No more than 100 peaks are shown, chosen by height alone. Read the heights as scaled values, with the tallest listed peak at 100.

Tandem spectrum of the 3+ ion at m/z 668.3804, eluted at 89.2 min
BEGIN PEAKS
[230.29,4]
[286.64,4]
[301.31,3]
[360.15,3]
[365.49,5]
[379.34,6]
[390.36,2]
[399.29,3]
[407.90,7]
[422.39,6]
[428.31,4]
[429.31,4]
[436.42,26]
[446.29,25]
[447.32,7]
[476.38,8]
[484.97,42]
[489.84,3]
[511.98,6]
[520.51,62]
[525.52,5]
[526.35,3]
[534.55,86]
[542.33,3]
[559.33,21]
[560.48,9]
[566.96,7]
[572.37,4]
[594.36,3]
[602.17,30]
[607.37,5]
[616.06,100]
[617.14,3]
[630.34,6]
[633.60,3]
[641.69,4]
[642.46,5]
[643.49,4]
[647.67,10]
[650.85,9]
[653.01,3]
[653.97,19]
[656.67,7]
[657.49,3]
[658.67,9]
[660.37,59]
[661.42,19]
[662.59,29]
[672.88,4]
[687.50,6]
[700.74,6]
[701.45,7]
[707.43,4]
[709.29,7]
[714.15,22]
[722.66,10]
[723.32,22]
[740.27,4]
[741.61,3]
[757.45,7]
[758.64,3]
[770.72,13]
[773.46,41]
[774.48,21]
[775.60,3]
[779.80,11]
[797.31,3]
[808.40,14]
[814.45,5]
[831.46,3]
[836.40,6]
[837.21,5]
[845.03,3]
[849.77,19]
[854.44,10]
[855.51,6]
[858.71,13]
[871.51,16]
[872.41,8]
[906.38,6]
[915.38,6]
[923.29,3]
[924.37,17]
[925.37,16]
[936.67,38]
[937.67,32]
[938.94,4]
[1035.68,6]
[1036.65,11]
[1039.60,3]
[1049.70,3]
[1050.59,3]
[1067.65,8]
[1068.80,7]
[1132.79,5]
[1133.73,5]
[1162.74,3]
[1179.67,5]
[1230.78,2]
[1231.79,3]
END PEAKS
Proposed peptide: (+229.16)-RGEGQGGPVYLTLGTIR
Conf.: 0.99
Mods: a TMT 6/10/11-plex tag on the N-terminus
Precursor error: +1.5 ppm
Share of listed intensity explained: 57%
Bond coverage: 12 of 16
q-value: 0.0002
Protein's organism: Paratrimastix pyriformis
Observed mass: 2002.119 Da
What each peak is: 436.42 b7^2, 446.29 y4, 447.32 y4 M+1, 484.97 b8^2, 534.55 b9^2, 542.33 y5-NH3, 559.33 y5, 560.48 y5 M+1, 566.96 y10^2, 572.37 b3, 616.06 b10^2, 660.37 y6, 661.42 y6 M+1, 662.59 p-H2O^3, 723.32 b12^2, 757.45 b5, 758.64 b5 M+1, 773.46 y7, 774.48 y7 M+1, 779.80 b13^2, 808.40 b14^2, 814.45 b6, 854.44 b7-NH3, 855.51 b7-NH3 M+1, 858.71 b15^2, 871.51 b7, 872.41 b7 M+1, 936.67 y8, 1035.68 y9, 1067.65 b9, 1068.80 b9 M+1, 1132.79 y10, 1230.78 b10

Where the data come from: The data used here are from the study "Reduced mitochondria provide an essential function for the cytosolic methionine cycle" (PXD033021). Sample from Paratrimastix pyriformis. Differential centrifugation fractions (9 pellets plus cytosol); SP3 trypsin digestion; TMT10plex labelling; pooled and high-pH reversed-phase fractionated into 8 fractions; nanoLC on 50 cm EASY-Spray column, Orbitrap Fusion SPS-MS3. Sample conditions: material: cells; tmt channels: differential centrifugation subcellular fractions (LOPIT). For digestion, trypsin was used. Instrument used: Orbitrap Fusion. Fragmentation used: CID. Fragment m/z values are accurate only to about 0.5.